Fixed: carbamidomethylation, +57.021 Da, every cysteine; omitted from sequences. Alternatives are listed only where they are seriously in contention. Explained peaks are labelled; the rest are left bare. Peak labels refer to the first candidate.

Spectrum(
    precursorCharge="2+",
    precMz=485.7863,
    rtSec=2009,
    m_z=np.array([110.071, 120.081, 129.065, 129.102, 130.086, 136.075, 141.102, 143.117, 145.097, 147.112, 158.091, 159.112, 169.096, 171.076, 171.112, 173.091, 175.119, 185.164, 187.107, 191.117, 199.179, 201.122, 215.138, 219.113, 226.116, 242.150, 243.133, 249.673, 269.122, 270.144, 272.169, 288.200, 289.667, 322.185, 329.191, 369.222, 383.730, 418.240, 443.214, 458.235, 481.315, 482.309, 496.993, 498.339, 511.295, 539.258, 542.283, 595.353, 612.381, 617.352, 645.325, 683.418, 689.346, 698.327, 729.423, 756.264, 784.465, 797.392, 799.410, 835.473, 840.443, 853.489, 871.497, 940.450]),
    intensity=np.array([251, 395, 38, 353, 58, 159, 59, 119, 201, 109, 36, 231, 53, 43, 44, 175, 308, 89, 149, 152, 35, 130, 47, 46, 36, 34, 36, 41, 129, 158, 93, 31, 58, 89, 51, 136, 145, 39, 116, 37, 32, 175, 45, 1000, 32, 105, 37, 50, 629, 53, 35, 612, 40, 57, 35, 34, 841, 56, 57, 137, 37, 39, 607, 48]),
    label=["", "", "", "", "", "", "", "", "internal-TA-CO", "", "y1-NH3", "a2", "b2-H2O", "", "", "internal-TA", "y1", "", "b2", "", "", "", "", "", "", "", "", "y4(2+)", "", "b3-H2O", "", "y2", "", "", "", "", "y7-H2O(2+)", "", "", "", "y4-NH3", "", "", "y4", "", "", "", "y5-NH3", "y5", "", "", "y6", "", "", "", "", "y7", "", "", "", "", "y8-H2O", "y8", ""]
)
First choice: VSTANPLLR
Est. probability: 99%
Modified residues: none; Molecular formula: C42H75N13O13; Mass error: -2.8 ppm

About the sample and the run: The sample derives from Homo sapiens. The method of fragmentation was HCD.